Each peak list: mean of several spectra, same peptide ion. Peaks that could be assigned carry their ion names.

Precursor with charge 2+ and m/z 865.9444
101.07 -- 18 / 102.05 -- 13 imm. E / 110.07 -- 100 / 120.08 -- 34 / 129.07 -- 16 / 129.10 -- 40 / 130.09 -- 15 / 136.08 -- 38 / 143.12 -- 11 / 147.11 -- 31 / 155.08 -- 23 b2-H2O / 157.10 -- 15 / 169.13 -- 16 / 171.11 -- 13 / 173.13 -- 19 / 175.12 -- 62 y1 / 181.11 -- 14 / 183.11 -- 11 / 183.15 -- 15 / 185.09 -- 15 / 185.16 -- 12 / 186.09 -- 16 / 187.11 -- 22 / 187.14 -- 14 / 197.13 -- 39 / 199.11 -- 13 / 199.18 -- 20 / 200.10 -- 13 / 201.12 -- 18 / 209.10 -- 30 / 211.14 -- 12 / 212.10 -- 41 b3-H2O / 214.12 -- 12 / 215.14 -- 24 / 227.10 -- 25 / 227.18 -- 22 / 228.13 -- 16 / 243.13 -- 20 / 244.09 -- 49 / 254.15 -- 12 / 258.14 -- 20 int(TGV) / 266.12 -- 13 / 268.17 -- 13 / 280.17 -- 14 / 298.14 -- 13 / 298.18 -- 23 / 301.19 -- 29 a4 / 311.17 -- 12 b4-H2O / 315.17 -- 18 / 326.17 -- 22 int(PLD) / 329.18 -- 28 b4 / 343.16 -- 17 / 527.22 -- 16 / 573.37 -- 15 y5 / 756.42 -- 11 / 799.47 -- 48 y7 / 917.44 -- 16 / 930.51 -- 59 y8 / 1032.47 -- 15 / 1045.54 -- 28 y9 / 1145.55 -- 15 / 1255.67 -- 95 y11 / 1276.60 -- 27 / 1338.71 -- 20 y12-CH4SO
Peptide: ATGVM(+15.99)PLDMPESVLVR
How sure: 0.90
Modified residues: oxidation on M5
Chemical formula: C74H127N19O24S2
Theoretical neutral mass: 1729.8743 Da
Protein match: Aconitate hydratase B (acnB, P36683)
Position in protein: 520-535
Species: Escherichia coli
Stretches of unproven order: A1-V4, P6-L7, P10-E11, S12-V15

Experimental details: Species: Escherichia coli. Peptides were fragmented with HCD.